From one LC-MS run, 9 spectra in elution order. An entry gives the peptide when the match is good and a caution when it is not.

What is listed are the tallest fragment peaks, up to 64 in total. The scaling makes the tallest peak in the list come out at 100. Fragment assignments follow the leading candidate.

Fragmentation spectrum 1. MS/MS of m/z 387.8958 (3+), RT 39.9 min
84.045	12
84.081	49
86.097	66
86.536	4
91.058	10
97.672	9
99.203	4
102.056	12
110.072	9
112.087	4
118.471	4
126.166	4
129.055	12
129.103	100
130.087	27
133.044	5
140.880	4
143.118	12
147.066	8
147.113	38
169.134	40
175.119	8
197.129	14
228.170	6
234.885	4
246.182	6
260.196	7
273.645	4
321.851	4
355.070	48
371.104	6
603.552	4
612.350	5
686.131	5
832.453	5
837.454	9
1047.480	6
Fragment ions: no assignments
Leading candidate: no peptide assigned
Measured neutral mass: 1160.666 Da

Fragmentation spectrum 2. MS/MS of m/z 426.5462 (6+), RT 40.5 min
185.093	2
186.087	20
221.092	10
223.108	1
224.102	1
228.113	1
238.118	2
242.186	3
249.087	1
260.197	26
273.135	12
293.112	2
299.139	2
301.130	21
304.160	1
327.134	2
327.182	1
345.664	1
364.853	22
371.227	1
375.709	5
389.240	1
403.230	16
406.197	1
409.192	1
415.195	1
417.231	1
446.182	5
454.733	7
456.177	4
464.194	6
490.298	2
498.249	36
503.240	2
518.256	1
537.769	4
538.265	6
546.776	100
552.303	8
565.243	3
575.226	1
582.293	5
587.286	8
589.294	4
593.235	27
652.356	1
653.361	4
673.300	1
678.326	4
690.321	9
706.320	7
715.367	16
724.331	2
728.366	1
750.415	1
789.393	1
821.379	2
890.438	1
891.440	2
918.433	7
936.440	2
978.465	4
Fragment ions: no assignments
Leading candidate: not identified
Measured neutral mass: 2553.234 Da

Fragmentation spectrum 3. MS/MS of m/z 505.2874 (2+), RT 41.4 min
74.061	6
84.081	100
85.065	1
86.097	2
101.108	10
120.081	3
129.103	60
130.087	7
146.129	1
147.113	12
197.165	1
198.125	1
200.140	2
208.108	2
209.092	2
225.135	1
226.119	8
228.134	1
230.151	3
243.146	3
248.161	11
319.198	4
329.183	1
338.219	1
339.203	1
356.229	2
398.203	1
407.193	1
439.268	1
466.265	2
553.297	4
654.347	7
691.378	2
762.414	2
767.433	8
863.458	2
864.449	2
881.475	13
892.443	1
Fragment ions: y(1) (147.11), y(2) (248.16), y(7) (881.48), b(6) (762.41), b(7) (863.46), y(1)-H2O (129.10), y(1)-NH3 (130.09), y(2)-H2O (230.15), y(7)-NH3 (864.45), a(1) (101.11), Imm-T (74.06), Imm-K-NH3 (84.08), Imm-L/I (86.10)
Leading candidate: KLQQYTTK, weak
Measured neutral mass: 1008.560 Da

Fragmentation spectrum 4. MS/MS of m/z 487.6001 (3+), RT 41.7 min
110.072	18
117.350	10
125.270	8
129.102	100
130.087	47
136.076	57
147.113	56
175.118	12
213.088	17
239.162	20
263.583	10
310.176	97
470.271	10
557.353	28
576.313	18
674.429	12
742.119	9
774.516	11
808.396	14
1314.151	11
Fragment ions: no assignments
Leading candidate: none found
Measured neutral mass: 1459.778 Da

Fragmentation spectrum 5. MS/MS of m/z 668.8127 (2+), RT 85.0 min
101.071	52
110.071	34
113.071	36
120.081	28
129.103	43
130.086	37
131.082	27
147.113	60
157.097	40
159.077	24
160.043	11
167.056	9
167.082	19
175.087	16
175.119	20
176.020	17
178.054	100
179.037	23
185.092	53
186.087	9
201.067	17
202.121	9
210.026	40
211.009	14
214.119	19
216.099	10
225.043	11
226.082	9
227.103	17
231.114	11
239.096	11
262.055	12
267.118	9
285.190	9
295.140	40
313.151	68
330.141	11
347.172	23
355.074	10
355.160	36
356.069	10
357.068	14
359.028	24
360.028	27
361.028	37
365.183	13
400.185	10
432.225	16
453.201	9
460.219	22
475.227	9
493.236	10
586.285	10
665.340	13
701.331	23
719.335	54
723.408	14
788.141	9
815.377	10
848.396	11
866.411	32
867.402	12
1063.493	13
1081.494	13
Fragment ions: no assignments
Leading candidate: not identified
Measured neutral mass: 1335.611 Da

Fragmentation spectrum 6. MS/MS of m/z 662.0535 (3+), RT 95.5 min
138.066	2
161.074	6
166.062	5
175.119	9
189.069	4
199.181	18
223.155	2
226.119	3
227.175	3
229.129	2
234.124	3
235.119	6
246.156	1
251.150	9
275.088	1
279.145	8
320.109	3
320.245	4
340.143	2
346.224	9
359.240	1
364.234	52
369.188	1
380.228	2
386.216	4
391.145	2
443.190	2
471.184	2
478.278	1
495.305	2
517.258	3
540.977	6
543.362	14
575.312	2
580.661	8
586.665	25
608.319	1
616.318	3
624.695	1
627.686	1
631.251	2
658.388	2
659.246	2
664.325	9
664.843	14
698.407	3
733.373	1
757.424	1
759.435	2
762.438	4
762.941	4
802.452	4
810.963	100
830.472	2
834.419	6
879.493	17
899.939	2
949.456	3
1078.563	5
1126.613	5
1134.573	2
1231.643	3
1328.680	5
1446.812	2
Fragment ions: no assignments
Leading candidate: no confident match
Measured neutral mass: 1983.139 Da
Seems to contain ions of: GMMAMHPPGKDGIFMPNR/3 at m/z 662.98, with y(1) (175.12), b(2) (189.07), b(3) (320.11), y(3) (386.22), b(4) (391.15), y(4) (517.26), b(6) (659.25), y(5) (664.33), y(8) (949.46), y(10) (1134.57), y(12) (1328.68)

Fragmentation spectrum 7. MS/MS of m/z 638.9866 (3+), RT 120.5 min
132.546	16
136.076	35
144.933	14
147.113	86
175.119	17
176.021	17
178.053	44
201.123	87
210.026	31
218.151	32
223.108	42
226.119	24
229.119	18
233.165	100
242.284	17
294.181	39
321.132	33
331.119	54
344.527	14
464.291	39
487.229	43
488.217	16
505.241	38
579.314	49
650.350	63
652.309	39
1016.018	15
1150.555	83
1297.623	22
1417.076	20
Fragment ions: no assignments
Leading candidate: unassigned
Measured neutral mass: 1913.938 Da

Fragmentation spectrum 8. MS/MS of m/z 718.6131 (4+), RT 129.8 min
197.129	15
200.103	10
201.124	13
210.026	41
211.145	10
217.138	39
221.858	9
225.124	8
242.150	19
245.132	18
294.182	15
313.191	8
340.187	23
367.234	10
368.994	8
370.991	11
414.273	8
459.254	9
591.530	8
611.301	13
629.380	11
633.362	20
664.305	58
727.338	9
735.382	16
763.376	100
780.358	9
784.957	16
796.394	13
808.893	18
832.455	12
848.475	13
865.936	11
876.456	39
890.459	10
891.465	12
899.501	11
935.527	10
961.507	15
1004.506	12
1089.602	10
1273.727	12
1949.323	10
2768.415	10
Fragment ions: no assignments
Leading candidate: no confident match
Measured neutral mass: 2870.423 Da
Seems to contain ions of: GRYASEVLQAQTPVVALKEAQPELFK/4 at m/z 718.90, with y(2) (294.18), y(5) (633.36), b(6) (664.31), b(7) (763.38), y(7) (832.46), b(8) (876.46)

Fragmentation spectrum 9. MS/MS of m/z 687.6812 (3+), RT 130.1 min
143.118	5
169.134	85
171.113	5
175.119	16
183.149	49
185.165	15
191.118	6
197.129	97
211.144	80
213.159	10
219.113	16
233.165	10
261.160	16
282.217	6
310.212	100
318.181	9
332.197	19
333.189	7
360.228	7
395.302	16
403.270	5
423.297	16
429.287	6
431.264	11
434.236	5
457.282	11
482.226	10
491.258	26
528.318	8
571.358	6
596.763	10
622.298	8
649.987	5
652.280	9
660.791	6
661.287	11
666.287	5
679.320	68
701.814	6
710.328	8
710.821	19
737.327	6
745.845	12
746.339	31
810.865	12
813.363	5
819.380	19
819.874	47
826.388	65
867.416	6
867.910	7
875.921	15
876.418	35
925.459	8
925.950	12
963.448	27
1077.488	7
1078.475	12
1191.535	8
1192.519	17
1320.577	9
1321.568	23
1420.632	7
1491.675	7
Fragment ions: no assignments
Leading candidate: unknown
Measured neutral mass: 2060.022 Da

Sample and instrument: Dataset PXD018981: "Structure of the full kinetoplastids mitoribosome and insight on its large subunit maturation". Species listed for the study: Leishmania tarentolae and Trypanosoma cruzi cruzi. Cleaved with trypsin. The data come from Q Exactive.